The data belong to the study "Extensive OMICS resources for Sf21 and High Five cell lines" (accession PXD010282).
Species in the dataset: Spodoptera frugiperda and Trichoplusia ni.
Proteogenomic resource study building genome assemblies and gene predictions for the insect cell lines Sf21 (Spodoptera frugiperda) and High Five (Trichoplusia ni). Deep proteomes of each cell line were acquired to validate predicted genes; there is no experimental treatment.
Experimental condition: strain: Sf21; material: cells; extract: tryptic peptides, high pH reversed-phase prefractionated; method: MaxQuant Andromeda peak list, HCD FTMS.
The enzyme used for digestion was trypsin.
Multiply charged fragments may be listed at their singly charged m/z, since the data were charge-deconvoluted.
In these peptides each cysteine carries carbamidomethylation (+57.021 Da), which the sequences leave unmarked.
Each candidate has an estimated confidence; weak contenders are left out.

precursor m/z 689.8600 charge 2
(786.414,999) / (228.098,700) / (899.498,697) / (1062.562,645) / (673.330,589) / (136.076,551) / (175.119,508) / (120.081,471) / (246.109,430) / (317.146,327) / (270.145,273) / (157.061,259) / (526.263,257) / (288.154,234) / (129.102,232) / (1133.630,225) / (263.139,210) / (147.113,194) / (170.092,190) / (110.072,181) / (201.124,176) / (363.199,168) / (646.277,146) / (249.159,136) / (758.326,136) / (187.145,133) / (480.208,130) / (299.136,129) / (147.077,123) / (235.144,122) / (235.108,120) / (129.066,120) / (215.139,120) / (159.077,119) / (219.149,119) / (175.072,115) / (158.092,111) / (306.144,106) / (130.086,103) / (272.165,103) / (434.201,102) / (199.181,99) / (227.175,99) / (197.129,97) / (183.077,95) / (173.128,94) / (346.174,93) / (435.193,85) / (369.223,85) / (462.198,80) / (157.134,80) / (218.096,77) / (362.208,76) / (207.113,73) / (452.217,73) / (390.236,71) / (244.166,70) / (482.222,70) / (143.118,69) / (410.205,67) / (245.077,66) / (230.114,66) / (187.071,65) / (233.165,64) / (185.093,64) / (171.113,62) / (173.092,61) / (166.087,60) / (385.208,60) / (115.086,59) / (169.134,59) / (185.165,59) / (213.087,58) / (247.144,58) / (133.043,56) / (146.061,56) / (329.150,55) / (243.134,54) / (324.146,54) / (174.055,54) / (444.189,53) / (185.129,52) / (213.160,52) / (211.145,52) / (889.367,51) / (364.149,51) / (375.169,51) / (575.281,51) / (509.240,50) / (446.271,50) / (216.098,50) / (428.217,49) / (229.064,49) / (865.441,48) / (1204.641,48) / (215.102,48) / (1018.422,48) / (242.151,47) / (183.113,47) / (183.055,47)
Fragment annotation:
y1 175.119
y3 363.199
y4 526.263
y5 673.330
y6 786.414
y7 899.498
y8 1062.562
y10 1204.641
b2 175.072
b3 246.109
b4 317.146
b5 480.208
y1-NH3 158.092
y3-NH3 346.174
y4-NH3 509.240
b2-H2O 157.061
b3-H2O 228.098
b4-H2O 299.136
b5-H2O 462.198
b6-H2O 575.281
a2 147.077
a5 452.217
SA internal 159.077
IL-CO internal 199.181
AY-CO internal 207.113
IL internal 227.175
SAA internal 230.114
AY internal 235.108
AAY internal 306.144
YIL internal 390.236
immonium F 120.081
immonium Y 136.076
Peptide: SSAAYILFYSTR
How sure: 90%
Modified residues: none | Precursor error: +9.1 ppm | Intensity explained: 57% | Cleavages seen: 9 of 11 | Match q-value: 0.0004 | Source protein: Ubiquitin carboxyl-terminal hydrolase (LOC118277891, A0A9R0DZJ9) | Neutral mass: 1377.705 Da